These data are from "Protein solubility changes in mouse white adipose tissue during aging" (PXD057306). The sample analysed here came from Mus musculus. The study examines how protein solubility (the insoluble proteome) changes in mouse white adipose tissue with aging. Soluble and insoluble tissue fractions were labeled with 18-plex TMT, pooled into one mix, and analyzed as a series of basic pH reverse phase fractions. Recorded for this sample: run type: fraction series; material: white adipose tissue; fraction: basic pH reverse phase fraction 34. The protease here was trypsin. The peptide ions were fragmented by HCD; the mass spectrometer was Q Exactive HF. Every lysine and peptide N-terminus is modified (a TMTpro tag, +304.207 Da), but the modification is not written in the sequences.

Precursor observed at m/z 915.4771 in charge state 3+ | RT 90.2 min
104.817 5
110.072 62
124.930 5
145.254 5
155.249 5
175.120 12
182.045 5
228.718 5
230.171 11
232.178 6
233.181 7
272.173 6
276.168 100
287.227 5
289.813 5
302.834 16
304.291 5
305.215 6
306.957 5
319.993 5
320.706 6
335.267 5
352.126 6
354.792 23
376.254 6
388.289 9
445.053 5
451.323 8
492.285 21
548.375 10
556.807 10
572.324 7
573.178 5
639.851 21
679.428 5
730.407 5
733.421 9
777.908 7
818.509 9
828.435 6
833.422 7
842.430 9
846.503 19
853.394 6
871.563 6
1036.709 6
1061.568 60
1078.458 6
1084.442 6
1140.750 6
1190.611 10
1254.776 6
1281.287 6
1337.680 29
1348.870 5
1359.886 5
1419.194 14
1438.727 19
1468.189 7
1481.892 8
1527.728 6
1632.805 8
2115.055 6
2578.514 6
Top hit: VSGQGLHEGHTFEPAEFIIDTR (90%)
Chemical formula: C116[13C]7H187N31[15N]2O38; Monoisotopic mass: 2743.3890 Da; Intensity explained: 54%; Bond coverage: 10 of 21; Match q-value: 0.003; Source protein: Filamin-A (Flna, Q8BTM8); Species: Mus musculus; Order not fixed by the main ion series: V1-G5, G9-H10, P14-D20
Annotation:
mz,ion
175.120,y1
276.168,y2
1061.568,y9
1190.611,y10
1337.680,y11
1438.727,y12
1632.805,y14
733.421,b5
846.503,b6
492.285,b7^2+
556.807,b8^2+
777.908,b12^2+
842.430,b13^2+
833.422,b13-18^2+
818.509,a6
110.072,immonium H
305.215,cleaved tag